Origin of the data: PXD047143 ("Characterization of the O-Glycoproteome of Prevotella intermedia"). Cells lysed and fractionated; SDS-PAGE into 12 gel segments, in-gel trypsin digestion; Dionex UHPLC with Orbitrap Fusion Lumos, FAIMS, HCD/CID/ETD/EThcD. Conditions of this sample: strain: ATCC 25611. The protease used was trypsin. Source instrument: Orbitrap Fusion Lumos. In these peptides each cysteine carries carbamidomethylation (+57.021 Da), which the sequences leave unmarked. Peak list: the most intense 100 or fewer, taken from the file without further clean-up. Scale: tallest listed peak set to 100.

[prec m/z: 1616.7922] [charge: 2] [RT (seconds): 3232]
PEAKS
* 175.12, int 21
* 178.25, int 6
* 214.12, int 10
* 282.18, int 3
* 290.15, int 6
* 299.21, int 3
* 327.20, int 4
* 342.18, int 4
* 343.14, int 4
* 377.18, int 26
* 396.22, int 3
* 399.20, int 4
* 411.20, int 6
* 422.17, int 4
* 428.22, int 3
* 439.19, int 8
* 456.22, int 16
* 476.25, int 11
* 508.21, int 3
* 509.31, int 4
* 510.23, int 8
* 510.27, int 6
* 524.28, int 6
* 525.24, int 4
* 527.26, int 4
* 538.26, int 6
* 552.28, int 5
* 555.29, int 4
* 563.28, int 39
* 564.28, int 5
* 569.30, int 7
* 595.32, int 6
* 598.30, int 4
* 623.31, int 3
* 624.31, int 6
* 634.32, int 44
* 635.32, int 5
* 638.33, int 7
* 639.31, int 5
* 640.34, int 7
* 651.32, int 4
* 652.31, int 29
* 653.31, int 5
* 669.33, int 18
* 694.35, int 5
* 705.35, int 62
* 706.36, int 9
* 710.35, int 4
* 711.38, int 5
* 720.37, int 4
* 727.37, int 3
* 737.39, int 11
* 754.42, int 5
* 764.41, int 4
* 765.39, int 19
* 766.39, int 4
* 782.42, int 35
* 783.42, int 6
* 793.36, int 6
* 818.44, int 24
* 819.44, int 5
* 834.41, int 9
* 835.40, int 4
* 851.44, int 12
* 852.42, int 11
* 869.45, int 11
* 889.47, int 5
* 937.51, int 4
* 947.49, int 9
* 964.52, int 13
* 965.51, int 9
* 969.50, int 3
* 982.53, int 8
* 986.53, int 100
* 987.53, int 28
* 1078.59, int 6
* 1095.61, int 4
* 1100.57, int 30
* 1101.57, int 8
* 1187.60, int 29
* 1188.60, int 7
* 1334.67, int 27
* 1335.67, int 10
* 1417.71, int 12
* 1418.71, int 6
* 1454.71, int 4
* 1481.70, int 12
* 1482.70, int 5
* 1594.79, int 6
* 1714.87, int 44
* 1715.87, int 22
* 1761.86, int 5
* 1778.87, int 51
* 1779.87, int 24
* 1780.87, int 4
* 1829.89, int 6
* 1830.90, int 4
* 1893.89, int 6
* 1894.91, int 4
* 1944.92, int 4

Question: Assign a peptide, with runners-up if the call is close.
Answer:
  AAALGGNNISIIEDDPSLM[Oxidation]FSNPALAASVSDR: high

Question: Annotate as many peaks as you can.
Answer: 175.12: y1, 214.12: b3, 282.18: internal PAL, 290.15: y2, 299.21: a4, 327.20: b4, 342.18: internal NNI, 343.14: internal GGNN, 377.18: y3, 396.22: internal NPAL, 399.20: internal GNNI, 476.25: y4, 538.26: b7-NH3, 555.29: b7, 563.28: y5, 564.28: y5 13C, 634.32: y6, 635.32: y6 13C, 651.32: b8-H2O, 652.31: b8-NH3, 653.31: b8-NH3 13C, 669.33: b8, 705.35: y7, 706.36: y7 13C, 754.42: a9, 764.41: b9-H2O, 765.39: b9-NH3, 766.39: b9-NH3 13C, 782.42: b9, 783.42: b9 13C, 818.44: y8, 819.44: y8 13C, 851.44: b10-H2O, 852.42: b10-NH3, 869.45: b10, 889.47: y9, 964.52: b11-H2O, 965.51: b11-NH3, 969.50: y10-NH3, 982.53: b11, 986.53: y10, 987.53: y10 13C, 1078.59: b12-NH3, 1095.61: b12, 1100.57: y11, 1101.57: y11 13C, 1187.60: y12, 1188.60: y12 13C, 1334.67: y13, 1335.67: y13 13C, 1417.71: y14-CH4SO, 1418.71: y14-CH4SO 13C, 1454.71: b15, 1481.70: y14, 1482.70: y14 13C, 1594.79: y15, 1714.87: y17-CH4SO, 1715.87: y17-CH4SO 13C, 1761.86: y17-NH3, 1778.87: y17, 1779.87: y17 13C, 1780.87: y17 13C2, 1829.89: y18-CH4SO, 1830.90: y18-CH4SO 13C, 1893.89: y18, 1894.91: y18 13C, 1944.92: y19-CH4SO

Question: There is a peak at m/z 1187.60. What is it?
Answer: m/z 1187.60 corresponds to y12, i.e. the last 12 residues (SNPALAASVSDR), charge 1+.

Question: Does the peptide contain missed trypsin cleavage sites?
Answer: The peptide contains none.